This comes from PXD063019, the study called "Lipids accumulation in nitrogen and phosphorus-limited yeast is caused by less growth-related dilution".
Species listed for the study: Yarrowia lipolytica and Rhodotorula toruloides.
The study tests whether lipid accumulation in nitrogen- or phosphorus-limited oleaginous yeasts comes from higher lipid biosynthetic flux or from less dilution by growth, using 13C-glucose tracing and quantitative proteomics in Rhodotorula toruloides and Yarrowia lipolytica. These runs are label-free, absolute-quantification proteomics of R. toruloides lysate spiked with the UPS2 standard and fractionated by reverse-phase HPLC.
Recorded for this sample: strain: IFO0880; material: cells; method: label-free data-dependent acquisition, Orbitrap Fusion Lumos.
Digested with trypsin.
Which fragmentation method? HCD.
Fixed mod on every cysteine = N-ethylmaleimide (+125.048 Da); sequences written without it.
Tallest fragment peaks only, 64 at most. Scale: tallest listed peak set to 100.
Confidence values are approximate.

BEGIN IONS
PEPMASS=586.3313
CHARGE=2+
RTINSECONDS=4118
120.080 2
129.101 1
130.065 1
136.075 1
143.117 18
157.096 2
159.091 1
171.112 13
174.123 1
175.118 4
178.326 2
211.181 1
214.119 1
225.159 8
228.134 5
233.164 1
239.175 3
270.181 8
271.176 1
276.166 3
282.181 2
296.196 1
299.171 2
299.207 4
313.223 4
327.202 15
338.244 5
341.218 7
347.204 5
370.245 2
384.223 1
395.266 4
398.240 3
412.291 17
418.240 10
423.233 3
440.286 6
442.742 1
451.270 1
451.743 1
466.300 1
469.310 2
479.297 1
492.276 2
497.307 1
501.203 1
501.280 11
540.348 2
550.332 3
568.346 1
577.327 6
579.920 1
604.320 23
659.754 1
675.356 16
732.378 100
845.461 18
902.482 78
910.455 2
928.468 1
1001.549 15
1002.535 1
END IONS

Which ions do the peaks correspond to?
int. VG-CO at 129.101 | a2 at 143.117 | int. VG at 157.096 | imm(W) at 159.091 | b2 at 171.112 | y1 at 175.118 | int. GLG at 228.134 | b3 at 270.181 | y2 at 276.166 | int. GLGA at 299.171 | a4 at 299.207 | b4 at 327.202 | y3 at 347.204 | a5 at 412.291 | y4 at 418.240 | y8(2+) at 423.233 | b5 at 440.286 | y9-H2O(2+) at 442.742 | y9(2+) at 451.743 | a6 at 469.310 | b6-H2O at 479.297 | y10-H2O(2+) at 492.276 | b6 at 497.307 | y10(2+) at 501.280 | a7 at 540.348 | b7-H2O at 550.332 | b7 at 568.346 | parent-H2O(2+) at 577.327 | y5 at 604.320 | y6 at 675.356 | y7 at 732.378 | y8 at 845.461 | y9 at 902.482 | y10 at 1001.549

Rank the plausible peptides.
GLVGLGAWAATR
Match probability: 99%

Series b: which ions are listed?
b2, b3, b4, b5, b6 and b7.

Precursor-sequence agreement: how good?
Calculated m/z 586.3327 implies an error of -2.5 ppm.